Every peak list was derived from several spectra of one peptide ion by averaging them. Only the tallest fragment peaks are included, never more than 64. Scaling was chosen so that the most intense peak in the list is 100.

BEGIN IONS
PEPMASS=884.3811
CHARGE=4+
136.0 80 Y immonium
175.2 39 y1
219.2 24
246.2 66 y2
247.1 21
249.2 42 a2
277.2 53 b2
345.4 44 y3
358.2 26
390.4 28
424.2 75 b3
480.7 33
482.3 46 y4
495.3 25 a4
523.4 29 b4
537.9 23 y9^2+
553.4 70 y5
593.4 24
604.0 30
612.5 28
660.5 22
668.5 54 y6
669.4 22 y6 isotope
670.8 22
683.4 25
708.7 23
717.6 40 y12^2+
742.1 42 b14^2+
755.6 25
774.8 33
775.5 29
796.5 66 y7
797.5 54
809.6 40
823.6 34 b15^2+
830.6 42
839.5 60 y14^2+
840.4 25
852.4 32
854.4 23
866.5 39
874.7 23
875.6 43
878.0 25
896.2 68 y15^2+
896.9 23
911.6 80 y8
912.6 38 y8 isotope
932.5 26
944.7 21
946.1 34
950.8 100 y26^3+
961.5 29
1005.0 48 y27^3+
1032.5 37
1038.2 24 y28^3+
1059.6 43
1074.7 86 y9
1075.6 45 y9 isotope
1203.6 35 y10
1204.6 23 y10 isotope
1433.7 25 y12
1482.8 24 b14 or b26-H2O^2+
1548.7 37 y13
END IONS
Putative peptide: FEM(ox)VYPGRGEDAGGYVLEDDDEYDQDAHVAR
P(correct): 99%
Other candidates: nothing close
Theoretical neutral mass: 3533.4954 Da
Share of listed intensity explained: 62%
Cleavages seen: 20 of 30
Stretches of unproven order: F1-E2, P6-G14

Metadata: The sample was taken from Zea mays. The fragments were produced by HCD. MS2 resolution: low (0.5 m/z tolerance).